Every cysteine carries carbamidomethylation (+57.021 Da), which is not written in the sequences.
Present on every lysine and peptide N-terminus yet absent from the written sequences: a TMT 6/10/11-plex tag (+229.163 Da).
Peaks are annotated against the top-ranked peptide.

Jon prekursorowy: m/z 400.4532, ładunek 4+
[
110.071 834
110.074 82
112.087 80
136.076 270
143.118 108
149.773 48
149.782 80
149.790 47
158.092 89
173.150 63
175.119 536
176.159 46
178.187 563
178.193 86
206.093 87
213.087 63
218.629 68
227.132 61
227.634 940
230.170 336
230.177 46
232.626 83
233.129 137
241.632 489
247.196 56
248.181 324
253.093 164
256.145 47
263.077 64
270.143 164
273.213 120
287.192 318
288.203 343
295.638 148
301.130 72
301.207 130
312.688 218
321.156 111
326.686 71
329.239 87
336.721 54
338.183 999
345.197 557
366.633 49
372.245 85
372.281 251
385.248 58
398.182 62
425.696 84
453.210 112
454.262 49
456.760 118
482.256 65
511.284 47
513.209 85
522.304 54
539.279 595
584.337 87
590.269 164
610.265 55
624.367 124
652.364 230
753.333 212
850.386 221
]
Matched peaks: y_2 at 338.183, H immonium at 110.071, b_3 at 539.279, b_1 at 345.197, y_1 at 175.119, b_2^2 at 241.632, intact tag at 230.170, Y immonium at 136.076, b_4 at 652.364, y_6 at 850.386, y_5 at 753.333, b_3^2 at 270.143, HD internal at 253.093, y_4 at 590.269, y_4^2 at 295.638, a_4 at 624.367, y_3 at 453.210, y_2-NH3 at 321.156, y_1-NH3 at 158.092, PYHD internal at 513.209, y_6^2 at 425.696, b_2-H2O^2 at 232.626, R-NH3 immonium at 112.087, YH internal at 301.130, b_4^2 at 326.686, b_2 at 482.256, PYH internal at 398.182, PPYHD internal at 610.265, a_2 at 454.262, a_3 at 511.284
Proposed peptide: DHGIPPYHDYR (confident)
Mods: only the fixed ones; Calculated mass: 1597.7840 Da; Backbone bonds with an ion: 10 of 10; Observed mass: 1597.784 Da; Stretches of unproven order: none

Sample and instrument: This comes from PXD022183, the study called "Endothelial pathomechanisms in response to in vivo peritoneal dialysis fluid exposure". The sample was sourced from Homo sapiens. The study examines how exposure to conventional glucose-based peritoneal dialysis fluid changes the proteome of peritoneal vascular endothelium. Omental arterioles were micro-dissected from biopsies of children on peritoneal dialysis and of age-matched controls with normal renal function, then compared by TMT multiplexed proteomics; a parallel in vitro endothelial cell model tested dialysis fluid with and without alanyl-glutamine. Proteolytic enzyme: trypsin. Acquired on Q Exactive with HCD.